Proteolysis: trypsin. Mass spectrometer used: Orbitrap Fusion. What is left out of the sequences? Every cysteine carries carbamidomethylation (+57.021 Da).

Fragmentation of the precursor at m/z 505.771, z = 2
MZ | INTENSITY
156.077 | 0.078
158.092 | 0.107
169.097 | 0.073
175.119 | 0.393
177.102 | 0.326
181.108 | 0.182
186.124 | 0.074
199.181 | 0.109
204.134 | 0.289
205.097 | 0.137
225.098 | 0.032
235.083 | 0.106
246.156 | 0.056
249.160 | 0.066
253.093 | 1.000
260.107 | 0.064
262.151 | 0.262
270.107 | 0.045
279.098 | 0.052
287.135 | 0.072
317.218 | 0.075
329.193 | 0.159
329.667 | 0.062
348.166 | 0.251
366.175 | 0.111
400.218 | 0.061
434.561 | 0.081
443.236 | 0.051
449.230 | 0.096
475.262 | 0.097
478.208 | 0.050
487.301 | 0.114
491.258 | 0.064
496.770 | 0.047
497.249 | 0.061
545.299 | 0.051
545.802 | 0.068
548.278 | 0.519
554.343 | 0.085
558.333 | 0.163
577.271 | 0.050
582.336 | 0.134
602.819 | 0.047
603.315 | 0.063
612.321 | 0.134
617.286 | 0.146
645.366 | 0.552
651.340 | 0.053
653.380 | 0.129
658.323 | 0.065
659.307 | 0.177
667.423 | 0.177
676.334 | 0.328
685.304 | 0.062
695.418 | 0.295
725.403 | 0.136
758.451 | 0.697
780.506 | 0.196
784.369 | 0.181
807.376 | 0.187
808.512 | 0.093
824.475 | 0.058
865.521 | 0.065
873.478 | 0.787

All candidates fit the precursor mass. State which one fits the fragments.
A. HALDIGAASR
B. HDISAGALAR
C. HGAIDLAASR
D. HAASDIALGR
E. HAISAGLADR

Choice B, HDISAGALAR. Matched ions (b and y): 3 for A, 9 for B, 3 for C, 2 for D and 2 for E.

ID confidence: very high, 99%
Fragment annotation: y1-NH3 at 158.092; y1 at 175.119; a2 at 225.098; b2-H2O at 235.083; y2 at 246.156; b2 at 253.093; internal-SAGA at 287.135; b3-H2O at 348.166; b3 at 366.175; y5 at 487.301; precursor-H2O^2 at 496.770; y6 at 558.333; y7 at 645.366; y8 at 758.451; y9 at 873.478
Probably co-isolated: AAAPDGAHVLHGSGVR/3 at m/z 505.60, with y5 at 475.262; y6 at 612.321; y7 at 725.403; y8 at 824.475